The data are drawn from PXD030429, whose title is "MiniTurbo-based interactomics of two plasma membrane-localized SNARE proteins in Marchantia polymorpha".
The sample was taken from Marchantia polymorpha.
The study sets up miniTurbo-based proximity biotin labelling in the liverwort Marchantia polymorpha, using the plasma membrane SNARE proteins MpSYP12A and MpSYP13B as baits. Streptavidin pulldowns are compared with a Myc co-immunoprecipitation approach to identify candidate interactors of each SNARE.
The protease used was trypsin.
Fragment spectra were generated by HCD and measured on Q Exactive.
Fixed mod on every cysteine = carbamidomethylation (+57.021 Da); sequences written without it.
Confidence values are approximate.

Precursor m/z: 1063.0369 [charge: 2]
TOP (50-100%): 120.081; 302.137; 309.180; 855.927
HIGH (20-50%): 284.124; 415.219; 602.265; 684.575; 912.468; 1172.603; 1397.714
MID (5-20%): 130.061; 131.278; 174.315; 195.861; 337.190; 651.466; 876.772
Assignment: ETALPSEPQPAGQAGSRPGFK
Confidence: about even
Observed mass: 2124.059 Da
Fragment ions:
y12: 1172.60
y14: 1397.71
y17^2+: 855.93
y18^2+: 912.47
b3: 302.14
b4: 415.22
b3-H2O: 284.12
Imm-F: 120.08